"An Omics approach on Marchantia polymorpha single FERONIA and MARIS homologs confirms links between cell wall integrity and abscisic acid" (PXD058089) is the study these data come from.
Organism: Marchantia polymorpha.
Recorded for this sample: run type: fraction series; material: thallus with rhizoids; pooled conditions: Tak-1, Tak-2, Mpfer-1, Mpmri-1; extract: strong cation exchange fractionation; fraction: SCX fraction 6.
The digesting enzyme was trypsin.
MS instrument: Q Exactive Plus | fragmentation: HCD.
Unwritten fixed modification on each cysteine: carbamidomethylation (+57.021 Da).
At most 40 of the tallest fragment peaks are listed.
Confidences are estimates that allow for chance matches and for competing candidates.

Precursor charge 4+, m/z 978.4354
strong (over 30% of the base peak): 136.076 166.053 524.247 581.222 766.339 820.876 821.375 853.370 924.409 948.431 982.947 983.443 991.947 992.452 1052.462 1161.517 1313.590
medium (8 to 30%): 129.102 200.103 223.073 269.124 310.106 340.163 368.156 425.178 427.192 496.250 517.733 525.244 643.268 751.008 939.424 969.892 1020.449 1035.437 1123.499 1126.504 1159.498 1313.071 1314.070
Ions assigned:
- y1, 166.05
- y2, 223.07
- y3, 310.11
- y6, 581.22
- y8, 766.34
- y9, 853.37
- y9(2+), 427.19
- y10, 924.41
- y11, 1052.46
- y12, 1123.50
- b3, 368.16
- b4, 425.18
- b5, 524.25
- b11, 1159.50
- b15(2+), 820.88
- b18(2+), 948.43
- b19(2+), 991.95
- b22(3+), 751.01
- b23(2+), 1161.52
- b26(2+), 1313.07
- y11-NH3, 1035.44
- y11-H2O(2+), 517.73
- b18-H2O(2+), 939.42
- b19-H2O(2+), 982.95
- b19-NH3(2+), 983.44
- a3, 340.16
- a5, 496.25
- int. AQ, 200.10
- int. PNG, 269.12
- imm. Y, 136.08
- b15(2+) iso1, 821.38
- b19(2+) iso1, 992.45
Suggested sequence: TEHGVPSQDAHPQQQPSASPNGASTDYAQASGKPSSSGM(+15.99)
Reliability: firm
Other possibilities: none
Modifications: oxidation on M39 | Molecular formula: C159H244N50O64S | Share of listed intensity explained: 87% | Taxon: Marchantia polymorpha | Stretches of unproven order: T1-H3, P6-H11, P12-Q15, P16-A18, P20-G22, S24-D26, G32-K33, P34-S36